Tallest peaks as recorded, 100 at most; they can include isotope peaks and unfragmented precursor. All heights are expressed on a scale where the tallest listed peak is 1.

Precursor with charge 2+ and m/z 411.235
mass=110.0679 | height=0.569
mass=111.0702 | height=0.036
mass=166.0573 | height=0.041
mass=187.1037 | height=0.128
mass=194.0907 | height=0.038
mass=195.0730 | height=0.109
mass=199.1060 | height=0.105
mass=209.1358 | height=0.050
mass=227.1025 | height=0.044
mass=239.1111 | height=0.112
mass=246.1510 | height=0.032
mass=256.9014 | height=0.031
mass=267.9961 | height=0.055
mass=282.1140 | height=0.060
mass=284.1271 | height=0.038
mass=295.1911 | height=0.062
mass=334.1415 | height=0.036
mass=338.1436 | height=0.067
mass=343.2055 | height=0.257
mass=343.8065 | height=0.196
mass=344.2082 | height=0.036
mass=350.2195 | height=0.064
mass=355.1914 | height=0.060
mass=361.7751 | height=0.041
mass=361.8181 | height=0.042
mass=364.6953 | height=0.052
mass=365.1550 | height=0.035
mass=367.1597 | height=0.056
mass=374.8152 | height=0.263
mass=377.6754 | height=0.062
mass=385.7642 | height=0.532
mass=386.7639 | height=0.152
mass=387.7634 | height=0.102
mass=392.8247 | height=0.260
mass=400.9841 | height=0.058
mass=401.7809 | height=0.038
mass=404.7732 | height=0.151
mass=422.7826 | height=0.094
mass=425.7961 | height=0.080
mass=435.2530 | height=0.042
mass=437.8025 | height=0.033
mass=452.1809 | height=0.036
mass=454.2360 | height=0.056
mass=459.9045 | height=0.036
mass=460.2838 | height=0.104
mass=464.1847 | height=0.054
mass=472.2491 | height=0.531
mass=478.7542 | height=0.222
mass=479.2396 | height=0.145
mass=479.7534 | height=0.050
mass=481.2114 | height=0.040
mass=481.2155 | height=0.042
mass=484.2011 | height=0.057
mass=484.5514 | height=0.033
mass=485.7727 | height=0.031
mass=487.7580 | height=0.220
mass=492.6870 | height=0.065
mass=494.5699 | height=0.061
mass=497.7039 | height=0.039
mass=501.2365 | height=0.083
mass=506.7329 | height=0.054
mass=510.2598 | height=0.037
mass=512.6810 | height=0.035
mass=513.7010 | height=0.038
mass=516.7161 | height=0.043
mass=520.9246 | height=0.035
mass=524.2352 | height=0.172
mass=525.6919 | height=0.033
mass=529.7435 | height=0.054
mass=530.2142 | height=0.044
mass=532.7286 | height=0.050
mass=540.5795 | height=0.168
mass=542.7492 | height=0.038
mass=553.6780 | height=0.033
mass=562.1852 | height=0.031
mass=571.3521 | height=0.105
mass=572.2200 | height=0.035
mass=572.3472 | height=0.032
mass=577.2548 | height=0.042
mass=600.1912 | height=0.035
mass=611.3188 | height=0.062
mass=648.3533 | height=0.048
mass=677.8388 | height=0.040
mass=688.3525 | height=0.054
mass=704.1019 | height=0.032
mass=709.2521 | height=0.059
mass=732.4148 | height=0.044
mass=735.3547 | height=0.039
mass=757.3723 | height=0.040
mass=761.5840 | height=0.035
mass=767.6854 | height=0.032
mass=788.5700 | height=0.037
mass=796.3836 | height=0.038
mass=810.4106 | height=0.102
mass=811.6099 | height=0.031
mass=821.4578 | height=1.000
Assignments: no ion series assigned
First choice: unassigned

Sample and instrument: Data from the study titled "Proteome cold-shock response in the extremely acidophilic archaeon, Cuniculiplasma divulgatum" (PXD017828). Sample from Cuniculiplasma divulgatum. Recorded for this sample: strain: S5 (JCM 30642T); material: cells; medium: modified DSMZ medium 88. Digestion of the proteins employed trypsin.